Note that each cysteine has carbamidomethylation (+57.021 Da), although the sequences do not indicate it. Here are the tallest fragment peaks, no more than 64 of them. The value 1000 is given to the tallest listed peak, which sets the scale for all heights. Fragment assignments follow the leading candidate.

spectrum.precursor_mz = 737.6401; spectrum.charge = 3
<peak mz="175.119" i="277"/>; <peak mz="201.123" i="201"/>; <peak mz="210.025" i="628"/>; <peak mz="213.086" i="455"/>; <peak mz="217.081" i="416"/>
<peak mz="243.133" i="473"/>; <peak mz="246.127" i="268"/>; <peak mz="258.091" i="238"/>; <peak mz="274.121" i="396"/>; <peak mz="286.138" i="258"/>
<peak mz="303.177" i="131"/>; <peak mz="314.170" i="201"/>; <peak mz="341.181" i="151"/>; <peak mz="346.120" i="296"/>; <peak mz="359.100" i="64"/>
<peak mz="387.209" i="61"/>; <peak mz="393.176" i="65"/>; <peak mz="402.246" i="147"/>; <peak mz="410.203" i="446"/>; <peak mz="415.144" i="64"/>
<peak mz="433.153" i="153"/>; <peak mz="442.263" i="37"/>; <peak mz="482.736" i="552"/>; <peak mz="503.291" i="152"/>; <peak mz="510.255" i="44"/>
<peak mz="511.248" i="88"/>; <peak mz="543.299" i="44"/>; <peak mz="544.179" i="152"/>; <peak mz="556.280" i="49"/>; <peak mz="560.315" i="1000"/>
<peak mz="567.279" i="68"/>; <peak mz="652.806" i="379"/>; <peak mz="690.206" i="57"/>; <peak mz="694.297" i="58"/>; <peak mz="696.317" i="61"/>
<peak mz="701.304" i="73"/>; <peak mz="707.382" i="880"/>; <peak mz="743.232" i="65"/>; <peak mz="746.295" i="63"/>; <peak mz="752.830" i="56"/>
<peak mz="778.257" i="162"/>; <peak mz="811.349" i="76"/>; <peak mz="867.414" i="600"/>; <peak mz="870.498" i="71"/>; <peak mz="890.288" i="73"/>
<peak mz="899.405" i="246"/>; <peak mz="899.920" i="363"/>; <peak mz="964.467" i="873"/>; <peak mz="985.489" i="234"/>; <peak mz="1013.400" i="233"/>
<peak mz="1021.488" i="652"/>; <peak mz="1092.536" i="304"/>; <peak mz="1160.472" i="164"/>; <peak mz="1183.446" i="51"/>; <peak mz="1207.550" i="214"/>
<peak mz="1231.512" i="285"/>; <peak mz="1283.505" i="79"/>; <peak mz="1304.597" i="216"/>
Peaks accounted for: 175.119 (y1), 303.177 (y2), 402.246 (y3), 503.291 (y4), 560.315 (y5), 707.382 (y6), 867.414 (y7), 964.467 (y8), 482.736 (y8^2), 1021.488 (y9), 511.248 (y9^2), 1207.550 (y11), 1304.597 (y12), 652.806 (y12^2), 217.081 (b2), 346.120 (b3), 433.153 (b4), 415.144 (b4-H2O), 690.206 (b6-NH3), 890.288 (b8-NH3), 201.123 (internal-TV), 213.086 (internal-PD), 258.091 (internal-PC)
First choice: SEESCNAEPDAGPCFGTVQR (0.99)
Theoretical neutral mass: 2209.9004 Da; Cleavages seen: 14 of 19; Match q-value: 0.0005; Residues the ladder does not order: S1-E2, C5-E8, D10-A11

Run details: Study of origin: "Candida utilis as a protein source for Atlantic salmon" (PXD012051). The biological material was derived from Salmo salar. Experimental condition: material: blood plasma. Protease used: trypsin. The experiment used Q Exactive as its mass spectrometer.